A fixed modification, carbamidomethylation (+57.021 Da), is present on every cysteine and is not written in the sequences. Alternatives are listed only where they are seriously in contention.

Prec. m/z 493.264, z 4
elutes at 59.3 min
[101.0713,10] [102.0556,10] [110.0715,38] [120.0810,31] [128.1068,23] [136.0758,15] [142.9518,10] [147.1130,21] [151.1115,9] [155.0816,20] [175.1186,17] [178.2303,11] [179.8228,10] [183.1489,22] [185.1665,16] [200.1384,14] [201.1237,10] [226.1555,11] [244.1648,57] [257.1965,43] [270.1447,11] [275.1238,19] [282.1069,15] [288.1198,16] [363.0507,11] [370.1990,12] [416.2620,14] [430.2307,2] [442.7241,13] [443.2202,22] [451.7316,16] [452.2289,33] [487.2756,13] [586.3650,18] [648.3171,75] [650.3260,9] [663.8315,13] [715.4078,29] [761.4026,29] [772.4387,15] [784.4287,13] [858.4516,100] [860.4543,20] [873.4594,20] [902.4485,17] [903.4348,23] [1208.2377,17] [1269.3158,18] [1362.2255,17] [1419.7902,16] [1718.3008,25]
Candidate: HHLVQTEGPLPLDTTSPK
Certainty: 90%
Alternative assignments: -
Theoretical neutral mass: 1969.0269 Da | Explained intensity: 43% | Bond coverage: 8 of 17 | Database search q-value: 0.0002 | Observed mass: 1969.027 Da | Stretches of unproven order: L3-V4, Q5-G8, P9-L10, D13-S16
Annotated peaks: 858.4516 -> y8; 648.3171 -> y6; 244.1648 -> y2; 110.0715 -> imm(H); 761.4026 -> y7; 147.1130 -> y1; 155.0816 -> int. GP; 275.1238 -> b2; 902.4485 -> b8; 288.1198 -> int. TEG; 442.7241 -> b8-H2O++; 487.2756 -> b4; 370.1990 -> b3-H2O; 226.1555 -> y2-H2O; 102.0556 -> imm(E); 101.0713 -> imm(Q)

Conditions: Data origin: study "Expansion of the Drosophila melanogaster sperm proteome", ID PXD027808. The sample analysed here came from Drosophila melanogaster. Sample conditions: strain: w1118; material: sperm from seminal vesicles; time: 7 days old; medium: cornmeal medium. Proteins were proteolysed with trypsin. Instrument for these spectra: Q Exactive.